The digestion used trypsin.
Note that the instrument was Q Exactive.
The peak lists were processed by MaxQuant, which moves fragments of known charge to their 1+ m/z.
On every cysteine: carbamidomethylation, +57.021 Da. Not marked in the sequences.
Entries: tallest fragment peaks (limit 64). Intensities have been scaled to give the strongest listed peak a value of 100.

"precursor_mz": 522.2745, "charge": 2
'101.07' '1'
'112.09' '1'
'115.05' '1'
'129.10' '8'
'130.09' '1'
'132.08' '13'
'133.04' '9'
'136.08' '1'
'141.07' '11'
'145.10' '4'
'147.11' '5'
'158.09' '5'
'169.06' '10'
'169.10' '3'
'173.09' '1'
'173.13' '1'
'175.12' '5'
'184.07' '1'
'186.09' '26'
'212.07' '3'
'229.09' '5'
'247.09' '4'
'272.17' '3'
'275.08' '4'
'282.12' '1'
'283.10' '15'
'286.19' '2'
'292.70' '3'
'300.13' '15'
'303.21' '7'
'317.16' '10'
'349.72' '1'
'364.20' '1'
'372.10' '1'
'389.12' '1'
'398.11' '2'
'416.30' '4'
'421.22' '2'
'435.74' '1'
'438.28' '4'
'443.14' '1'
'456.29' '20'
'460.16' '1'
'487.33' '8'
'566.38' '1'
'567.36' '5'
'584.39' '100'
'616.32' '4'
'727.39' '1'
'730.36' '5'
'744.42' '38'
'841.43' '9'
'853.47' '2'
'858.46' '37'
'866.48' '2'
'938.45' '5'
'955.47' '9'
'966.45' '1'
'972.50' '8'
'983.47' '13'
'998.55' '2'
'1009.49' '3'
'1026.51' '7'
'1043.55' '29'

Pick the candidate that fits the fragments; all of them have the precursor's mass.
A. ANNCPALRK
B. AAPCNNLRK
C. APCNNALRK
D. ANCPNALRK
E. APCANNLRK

A
Counting the matched b and y ions gives 12 for A, 4 for B, 6 for C, 8 for D and 5 for E.

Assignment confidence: confident
Fragment matches:
- 112.09: R-NH3 immonium
- 129.10: y1-H2O
- 130.09: y1-NH3
- 133.04: C(cam) immonium
- 147.11: y1
- 158.09: a2
- 169.06: b2-NH3
- 169.10: internal-PA
- 186.09: b2
- 229.09: internal-NN
- 247.09: internal-NC-CO
- 275.08: internal-NC
- 282.12: b3-H2O
- 283.10: b3-NH3
- 286.19: y2-NH3
- 292.70: y5(2+)
- 300.13: b3
- 303.21: y2
- 364.20: y6-NH3(2+)
- 389.12: internal-NNC
- 416.30: y3
- 421.22: y7-NH3(2+)
- 438.28: internal-PALR
- 443.14: b4-NH3
- 460.16: b4
- 487.33: y4
- 567.36: y5-NH3
- 584.39: y5
- 727.39: y6-NH3
- 744.42: y6
- 841.43: y7-NH3
- 858.46: y7
- 955.47: y8-NH3
- 972.50: y8